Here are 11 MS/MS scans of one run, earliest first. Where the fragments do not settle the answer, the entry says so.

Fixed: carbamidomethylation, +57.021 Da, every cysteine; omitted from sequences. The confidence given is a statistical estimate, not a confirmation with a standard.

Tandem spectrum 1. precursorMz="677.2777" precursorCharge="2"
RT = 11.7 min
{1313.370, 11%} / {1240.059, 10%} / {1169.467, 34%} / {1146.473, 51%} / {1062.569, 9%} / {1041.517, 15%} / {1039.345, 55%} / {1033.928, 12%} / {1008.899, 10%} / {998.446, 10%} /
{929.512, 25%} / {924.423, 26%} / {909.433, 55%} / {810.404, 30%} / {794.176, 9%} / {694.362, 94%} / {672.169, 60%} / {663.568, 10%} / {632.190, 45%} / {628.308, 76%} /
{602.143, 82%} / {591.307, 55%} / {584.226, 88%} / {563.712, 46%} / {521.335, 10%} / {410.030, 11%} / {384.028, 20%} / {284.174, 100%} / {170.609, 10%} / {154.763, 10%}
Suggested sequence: SVY[Phospho]DDQPNAHK
Match probability: 85%
Also possible: S[Phospho]VYDDQPNAHK, 5%
Assigned peaks (top candidate):
  284.174 y2
  584.226 y9 2+
  694.362 y6
  924.423 y8

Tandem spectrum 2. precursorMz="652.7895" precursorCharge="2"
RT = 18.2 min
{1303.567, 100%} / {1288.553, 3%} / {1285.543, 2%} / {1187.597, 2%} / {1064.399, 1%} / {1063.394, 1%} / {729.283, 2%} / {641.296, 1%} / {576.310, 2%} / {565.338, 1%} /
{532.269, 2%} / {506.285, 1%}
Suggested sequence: KLY[Phospho]EDAQMAR
Match probability: 60%
Also possible: none in contention
Assigned peaks:
  729.283 b5
  1063.394 y8
  1064.399 y8 isotope

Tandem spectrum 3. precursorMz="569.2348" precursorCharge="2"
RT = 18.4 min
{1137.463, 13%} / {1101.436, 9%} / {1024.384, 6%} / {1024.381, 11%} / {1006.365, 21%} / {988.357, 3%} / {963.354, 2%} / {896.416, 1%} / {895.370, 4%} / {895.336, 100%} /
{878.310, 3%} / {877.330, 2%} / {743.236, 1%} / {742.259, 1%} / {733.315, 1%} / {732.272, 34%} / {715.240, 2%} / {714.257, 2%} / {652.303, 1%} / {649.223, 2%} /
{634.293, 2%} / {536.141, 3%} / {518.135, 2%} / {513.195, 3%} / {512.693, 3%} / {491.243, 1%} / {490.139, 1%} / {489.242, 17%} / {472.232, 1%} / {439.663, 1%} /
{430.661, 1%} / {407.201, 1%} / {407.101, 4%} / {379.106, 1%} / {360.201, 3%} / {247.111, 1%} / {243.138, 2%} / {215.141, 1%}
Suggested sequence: LEYY[Phospho]ENAR
Match probability: 95%
Also possible: none in contention
Assigned peaks:
  215.141 a2
  243.138 b2
  360.201 y3
  379.106 int. YY[Phospho]-CO
  407.101 int. YY[Phospho]
  439.663 y6-NH3 2+
  489.242 y4
  512.693 y7 2+
  513.195 y7 2+ isotope
  518.135 int. EYY[Phospho]-H2O
  536.141 int. EYY[Phospho]
  649.223 b4
  714.257 y5-H2O
  715.240 y5-NH3
  732.272 y5
  877.330 y6-H2O
  878.310 y6-NH3
  895.336 y6
  963.354 b7
  1006.365 y7-H2O
  1024.381 y7
  1137.463 precursor

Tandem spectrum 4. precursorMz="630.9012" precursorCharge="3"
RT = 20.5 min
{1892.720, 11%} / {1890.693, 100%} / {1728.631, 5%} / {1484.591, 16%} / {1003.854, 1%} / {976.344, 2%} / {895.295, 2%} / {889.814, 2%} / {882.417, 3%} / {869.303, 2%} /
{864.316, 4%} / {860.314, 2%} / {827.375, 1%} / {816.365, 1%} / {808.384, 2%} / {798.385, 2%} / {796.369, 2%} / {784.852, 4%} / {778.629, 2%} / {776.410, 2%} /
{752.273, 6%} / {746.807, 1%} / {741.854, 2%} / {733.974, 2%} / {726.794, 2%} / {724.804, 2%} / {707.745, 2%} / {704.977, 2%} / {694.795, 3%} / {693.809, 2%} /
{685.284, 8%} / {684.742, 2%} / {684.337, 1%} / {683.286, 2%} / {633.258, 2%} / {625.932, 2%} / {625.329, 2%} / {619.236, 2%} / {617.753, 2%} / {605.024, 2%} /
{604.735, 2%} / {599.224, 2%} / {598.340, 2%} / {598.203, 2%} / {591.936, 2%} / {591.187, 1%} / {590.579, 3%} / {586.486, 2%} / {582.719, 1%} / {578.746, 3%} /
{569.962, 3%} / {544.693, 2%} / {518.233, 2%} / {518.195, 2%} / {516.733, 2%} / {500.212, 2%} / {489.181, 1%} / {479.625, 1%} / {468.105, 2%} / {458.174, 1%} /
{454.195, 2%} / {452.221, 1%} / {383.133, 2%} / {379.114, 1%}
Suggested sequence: YY[Phospho]DSRPGGYGY[Phospho]GYGR
Match probability: 90%
Also possible: YY[Phospho]DSRPGGYGYGY[Phospho]GR, 5%
Assigned peaks (top candidate):
  383.133 b5 2+
  452.221 y4
  458.174 y7 2+
  633.258 y11-NH3 2+
  685.284 y12 2+
  752.273 y6
  864.316 y14 2+
  976.344 b8
  1484.591 y13
  1890.693 precursor

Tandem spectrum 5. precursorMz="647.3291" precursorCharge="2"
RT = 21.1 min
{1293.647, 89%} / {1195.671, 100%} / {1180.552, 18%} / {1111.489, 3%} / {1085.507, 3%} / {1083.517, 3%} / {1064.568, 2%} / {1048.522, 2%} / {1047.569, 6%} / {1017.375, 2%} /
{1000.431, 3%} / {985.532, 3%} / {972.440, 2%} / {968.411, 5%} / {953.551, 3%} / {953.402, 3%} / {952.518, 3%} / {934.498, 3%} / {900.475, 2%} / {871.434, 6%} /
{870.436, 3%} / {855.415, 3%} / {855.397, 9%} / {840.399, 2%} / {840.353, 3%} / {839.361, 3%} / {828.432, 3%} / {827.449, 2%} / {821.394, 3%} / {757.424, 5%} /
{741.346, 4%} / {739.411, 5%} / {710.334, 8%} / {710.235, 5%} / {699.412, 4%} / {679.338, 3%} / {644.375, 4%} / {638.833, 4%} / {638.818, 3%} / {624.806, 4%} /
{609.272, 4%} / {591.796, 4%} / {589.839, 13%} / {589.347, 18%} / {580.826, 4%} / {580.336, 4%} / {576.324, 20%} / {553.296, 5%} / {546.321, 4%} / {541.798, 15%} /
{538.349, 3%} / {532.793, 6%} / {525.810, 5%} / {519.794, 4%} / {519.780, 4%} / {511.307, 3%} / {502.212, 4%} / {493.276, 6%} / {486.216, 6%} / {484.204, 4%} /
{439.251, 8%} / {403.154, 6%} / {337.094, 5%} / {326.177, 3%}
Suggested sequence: LPLDNKTS[Phospho]TPK
Match probability: 40%
Also possible: LPLDNKTST[Phospho]PK, 35%; LPLDNKT[Phospho]STPK, 20%
Assigned peaks (top candidate):
  439.251 b4
  493.276 y9-H3PO4 2+
  541.798 y10-H3PO4 2+
  553.296 b5
  638.818 precursor-NH3 2+
  741.346 y6
  757.424 y7-H3PO4
  855.397 y7
  952.518 b9-H3PO4
  953.402 y8-NH3
  985.532 y9-H3PO4
  1083.517 y9
  1180.552 y10

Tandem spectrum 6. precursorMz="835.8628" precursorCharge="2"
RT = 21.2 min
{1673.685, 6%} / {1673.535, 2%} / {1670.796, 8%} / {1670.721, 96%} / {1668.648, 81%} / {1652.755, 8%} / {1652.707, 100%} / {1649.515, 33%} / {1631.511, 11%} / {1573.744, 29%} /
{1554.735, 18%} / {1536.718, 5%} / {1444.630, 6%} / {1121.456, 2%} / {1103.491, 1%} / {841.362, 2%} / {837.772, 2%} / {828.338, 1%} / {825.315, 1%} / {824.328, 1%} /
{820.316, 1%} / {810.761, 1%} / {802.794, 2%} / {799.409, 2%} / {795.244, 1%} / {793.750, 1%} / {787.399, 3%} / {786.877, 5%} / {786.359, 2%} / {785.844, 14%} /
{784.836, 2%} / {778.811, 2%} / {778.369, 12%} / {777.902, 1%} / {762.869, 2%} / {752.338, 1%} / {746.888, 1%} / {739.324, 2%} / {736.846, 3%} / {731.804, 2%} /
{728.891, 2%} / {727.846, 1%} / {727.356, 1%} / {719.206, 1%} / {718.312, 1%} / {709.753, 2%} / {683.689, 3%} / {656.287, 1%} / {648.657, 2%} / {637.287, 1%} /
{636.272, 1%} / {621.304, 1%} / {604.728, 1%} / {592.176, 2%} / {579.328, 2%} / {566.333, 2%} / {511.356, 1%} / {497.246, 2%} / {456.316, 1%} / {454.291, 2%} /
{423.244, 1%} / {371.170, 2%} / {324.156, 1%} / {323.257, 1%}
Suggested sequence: EPVANS[Phospho]RESS[Phospho]PLPK
Match probability: 30%
Also possible: EPVANSRES[Phospho]S[Phospho]PLPK, 25%; MGSRPPCGATS[Phospho]SARR, 15%
Assigned peaks (top candidate):
  497.246 y8 2+
  621.304 y5
  786.877 precursor-H3PO4 2+
  1444.630 y12
  1670.721 precursor

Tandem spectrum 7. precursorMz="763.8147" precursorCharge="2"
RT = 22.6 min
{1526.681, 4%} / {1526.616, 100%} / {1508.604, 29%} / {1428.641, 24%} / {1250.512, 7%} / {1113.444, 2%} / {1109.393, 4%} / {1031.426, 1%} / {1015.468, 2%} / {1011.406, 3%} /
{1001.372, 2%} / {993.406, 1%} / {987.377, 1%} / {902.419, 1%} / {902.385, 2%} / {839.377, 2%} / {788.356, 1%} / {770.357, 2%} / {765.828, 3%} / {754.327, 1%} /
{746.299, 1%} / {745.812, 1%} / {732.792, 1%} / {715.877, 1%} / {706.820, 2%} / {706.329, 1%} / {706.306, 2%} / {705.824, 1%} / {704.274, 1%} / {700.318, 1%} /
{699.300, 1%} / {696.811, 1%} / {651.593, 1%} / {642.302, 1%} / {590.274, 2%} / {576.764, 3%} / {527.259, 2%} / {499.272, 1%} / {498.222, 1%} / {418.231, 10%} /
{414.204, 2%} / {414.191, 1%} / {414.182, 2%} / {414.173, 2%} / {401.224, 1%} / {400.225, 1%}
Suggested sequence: EFHLNES[Phospho]GDPSSK
Match probability: 99%
Also possible: none in contention
Assigned peaks:
  400.225 y4-H2O
  414.173 b3
  418.231 y4
  527.259 b4
  576.764 y11-H3PO4 2+
  590.274 y6
  699.300 y12 2+
  770.357 b6
  788.356 y8-H3PO4
  839.377 b7-H3PO4
  902.385 y9-H3PO4
  1011.406 b9-H3PO4
  1015.468 y10-H3PO4
  1109.393 b9
  1113.444 y10
  1250.512 y11
  1526.616 precursor

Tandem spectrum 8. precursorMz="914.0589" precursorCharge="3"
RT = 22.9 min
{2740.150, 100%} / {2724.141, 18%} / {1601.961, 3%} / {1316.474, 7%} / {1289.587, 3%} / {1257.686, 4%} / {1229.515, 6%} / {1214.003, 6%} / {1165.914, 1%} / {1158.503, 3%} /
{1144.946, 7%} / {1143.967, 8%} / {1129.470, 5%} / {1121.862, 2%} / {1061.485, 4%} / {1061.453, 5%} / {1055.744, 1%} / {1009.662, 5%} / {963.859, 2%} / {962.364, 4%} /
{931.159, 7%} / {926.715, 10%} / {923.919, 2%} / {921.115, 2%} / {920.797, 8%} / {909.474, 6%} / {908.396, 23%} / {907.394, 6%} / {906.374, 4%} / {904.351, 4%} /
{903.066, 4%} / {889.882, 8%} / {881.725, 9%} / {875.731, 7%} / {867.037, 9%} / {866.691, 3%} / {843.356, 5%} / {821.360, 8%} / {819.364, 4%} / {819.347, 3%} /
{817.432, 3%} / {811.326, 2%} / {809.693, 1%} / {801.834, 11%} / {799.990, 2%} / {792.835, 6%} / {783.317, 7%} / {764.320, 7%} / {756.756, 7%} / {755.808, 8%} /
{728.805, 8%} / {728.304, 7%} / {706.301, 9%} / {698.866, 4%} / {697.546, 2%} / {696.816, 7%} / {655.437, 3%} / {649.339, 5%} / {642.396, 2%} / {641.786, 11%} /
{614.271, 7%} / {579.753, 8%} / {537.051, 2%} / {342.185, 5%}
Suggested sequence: AAAAGLGHPAS[Phospho]PGGSEDGPPGSEEEDAAR
Match probability: 75%
Also possible: AAAAGLGHPASPGGS[Phospho]EDGPPGSEEEDAAR, 15%
Assigned peaks (top candidate):
  641.786 b15 2+
  649.339 b8
  706.301 b16 2+
  764.320 y15-H2O 2+
  783.317 b18-H2O 2+
  792.835 y16-H2O 2+
  801.834 y16 2+
  817.432 b10
  819.347 y7
  866.691 y27 3+
  906.374 y8
  962.364 y19 2+
  2740.150 precursor

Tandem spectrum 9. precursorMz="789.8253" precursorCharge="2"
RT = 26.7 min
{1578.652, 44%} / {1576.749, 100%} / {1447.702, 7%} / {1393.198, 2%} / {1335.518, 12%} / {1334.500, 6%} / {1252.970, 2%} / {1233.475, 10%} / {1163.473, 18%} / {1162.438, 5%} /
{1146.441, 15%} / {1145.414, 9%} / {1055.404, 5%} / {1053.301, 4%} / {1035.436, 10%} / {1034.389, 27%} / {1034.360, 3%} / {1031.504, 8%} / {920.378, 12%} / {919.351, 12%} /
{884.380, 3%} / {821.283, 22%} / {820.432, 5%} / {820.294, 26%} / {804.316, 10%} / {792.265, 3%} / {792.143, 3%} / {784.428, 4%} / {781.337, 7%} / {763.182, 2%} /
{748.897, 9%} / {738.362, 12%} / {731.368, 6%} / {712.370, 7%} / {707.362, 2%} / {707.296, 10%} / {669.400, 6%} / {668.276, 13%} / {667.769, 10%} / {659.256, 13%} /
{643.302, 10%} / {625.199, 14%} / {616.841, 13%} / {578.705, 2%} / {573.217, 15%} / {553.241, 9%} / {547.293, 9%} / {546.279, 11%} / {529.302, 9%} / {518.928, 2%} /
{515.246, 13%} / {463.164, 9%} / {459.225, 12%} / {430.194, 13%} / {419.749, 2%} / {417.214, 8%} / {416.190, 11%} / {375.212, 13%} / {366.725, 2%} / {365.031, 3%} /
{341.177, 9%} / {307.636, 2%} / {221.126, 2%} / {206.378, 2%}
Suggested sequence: MLTAQDVSY[Phospho]DEAR
Match probability: 99%
Also possible: none in contention
Assigned peaks:
  417.214 b4
  430.194 int. QDVS
  573.217 y9-NH3 2+
  659.256 y11-NH3 2+
  667.769 y11 2+
  668.276 y11 2+ isotope
  820.294 y6
  919.351 y7
  1034.389 y8
  1145.414 y9-NH3
  1162.438 y9
  1233.475 y10
  1334.500 y11
  1578.652 precursor

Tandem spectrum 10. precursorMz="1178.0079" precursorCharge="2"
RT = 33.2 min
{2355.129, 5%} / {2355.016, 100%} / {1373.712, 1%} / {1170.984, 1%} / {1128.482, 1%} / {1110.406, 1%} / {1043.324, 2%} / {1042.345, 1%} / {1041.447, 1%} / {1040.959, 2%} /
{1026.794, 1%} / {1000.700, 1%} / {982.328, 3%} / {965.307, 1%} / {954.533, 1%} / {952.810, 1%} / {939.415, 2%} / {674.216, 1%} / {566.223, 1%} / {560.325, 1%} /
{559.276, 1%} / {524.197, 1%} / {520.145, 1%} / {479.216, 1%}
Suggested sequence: FQSDSSSY[Phospho]PTVDSNSLLGQSR
Match probability: 45%
Also possible: FQSDSSS[Phospho]YPTVDSNSLLGQSR, 5%
Assigned peaks (top candidate):
  560.325 y5
  939.415 y17 2+
  965.307 b8-NH3
  982.328 b8
  1373.712 y13
  2355.016 precursor

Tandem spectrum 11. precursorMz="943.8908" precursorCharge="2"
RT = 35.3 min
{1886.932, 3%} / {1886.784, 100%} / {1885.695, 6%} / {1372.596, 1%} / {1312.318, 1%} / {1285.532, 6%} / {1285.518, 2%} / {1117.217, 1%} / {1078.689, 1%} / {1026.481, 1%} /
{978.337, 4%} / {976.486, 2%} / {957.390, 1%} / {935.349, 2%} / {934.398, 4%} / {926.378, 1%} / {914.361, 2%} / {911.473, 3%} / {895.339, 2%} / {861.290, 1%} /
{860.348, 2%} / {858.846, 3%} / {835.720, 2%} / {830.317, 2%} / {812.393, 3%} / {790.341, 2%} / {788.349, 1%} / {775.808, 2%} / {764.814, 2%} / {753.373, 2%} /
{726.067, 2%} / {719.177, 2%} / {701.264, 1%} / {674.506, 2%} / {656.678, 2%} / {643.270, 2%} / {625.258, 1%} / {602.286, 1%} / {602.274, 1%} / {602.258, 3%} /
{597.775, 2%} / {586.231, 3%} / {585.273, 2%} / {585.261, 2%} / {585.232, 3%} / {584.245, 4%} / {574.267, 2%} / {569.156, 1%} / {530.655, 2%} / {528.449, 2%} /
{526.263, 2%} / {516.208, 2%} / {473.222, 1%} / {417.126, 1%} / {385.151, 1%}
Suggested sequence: GIGMNEPLVDCEGY[Phospho]PR
Match probability: 99%
Also possible: none in contention
Assigned peaks:
  473.222 b5
  574.267 a6
  584.245 b6-H2O
  585.232 b6-NH3
  586.231 y9-NH3 2+
  602.258 b6
  643.270 y10 2+
  701.264 y5
  764.814 y12 2+
  812.393 b8
  830.317 y13 2+
  858.846 y14 2+
  861.290 y6
  911.473 b9
  1026.481 b10
  1285.532 y10
  1372.596 b13
  1886.784 precursor

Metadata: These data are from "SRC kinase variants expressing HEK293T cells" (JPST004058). Biological source: Homo sapiens. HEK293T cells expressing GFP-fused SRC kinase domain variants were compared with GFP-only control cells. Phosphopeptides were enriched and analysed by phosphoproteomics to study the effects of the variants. Proteins were subjected to digestion with trypsin.